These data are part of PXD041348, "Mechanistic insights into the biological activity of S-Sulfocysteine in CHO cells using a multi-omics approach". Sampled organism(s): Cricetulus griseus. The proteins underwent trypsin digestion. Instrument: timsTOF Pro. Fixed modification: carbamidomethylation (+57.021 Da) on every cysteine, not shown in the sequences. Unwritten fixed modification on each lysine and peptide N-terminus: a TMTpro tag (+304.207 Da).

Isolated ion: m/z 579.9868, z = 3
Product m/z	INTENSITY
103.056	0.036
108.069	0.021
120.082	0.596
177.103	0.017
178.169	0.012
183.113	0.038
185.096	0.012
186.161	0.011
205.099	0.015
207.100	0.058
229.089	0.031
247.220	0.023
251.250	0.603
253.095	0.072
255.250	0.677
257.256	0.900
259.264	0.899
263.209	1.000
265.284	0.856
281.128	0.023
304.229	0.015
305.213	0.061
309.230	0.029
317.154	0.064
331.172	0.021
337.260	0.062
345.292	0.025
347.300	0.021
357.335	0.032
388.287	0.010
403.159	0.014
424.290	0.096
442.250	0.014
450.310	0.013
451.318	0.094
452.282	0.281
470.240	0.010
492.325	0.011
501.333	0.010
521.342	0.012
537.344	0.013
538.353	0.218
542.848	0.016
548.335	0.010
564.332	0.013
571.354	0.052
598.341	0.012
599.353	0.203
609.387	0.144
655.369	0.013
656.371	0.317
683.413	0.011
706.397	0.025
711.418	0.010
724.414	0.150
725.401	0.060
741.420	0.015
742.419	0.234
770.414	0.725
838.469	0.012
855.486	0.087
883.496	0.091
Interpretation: FFGNLMDASK (confidence 99%)
Modified residues: only the fixed ones
Elemental formula: C67[13C]14H126N14[15N]4O21S
Calculated mass: 1736.9417 Da
Cleavages seen: 9 of 9
Precursor neutral mass: 1736.939 Da
Fragment assignments: 451.318 y1+, 538.353 y2+, 609.387 y3+, 724.414 y4+, 452.282 b1+, 599.353 b2+, 656.371 b3+, 770.414 b4+, 883.496 b5+, 706.397 y4-H2O+, 424.290 a1+, 571.354 a2+, 742.419 a4+, 120.082 immonium F, 305.213 intact tag